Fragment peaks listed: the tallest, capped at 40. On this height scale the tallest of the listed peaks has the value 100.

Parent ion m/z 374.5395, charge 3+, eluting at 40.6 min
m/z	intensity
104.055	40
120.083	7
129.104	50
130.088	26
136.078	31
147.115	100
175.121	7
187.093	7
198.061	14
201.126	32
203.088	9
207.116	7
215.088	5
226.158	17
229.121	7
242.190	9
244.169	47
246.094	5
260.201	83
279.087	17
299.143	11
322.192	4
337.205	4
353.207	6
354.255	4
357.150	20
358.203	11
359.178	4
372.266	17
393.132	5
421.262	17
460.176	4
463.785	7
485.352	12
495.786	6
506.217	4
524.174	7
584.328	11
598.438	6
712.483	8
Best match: MM(+15.99)MNLLKPK [leaning] / M(+15.99)MMNLLKPK [doubtful] / MMM(+15.99)NLLKPK [doubtful]
The fragments leave the site open.
Species: Brochothrix thermosphacta
Neutral mass: 1120.597 Da
Labelled peaks for the leading candidate: 104.055 = Imm-M | 129.104 = y1-H2O+ | 130.088 = y1-NH3+ | 147.115 = y1+ | 215.088 = b2-CH4SO+ | 226.158 = y2-H2O+ | 242.190 = LK internal | 244.169 = y2+ | 246.094 = MN internal | 279.087 = b2+ | 353.207 = parent-CH4SO+++ | 354.255 = y3-H2O+ | 359.178 = MNL internal | 372.266 = y3+ | 393.132 = M(+15.99)MN internal | 460.176 = b4-CH4SO+ | 463.785 = y8-CH4SO++ | 485.352 = y4+ | 495.786 = y8++ | 506.217 = M(+15.99)MNL internal | 524.174 = b4+ | 598.438 = y5+ | 712.483 = y6+

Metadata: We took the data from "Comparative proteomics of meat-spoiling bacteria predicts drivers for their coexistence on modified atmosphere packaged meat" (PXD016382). The sample: material: bacterial cells; medium: meat simulation medium; time: exponential growth phase. The peptides come from proteins digested with trypsin. Measured on Q Exactive HF-X (HCD).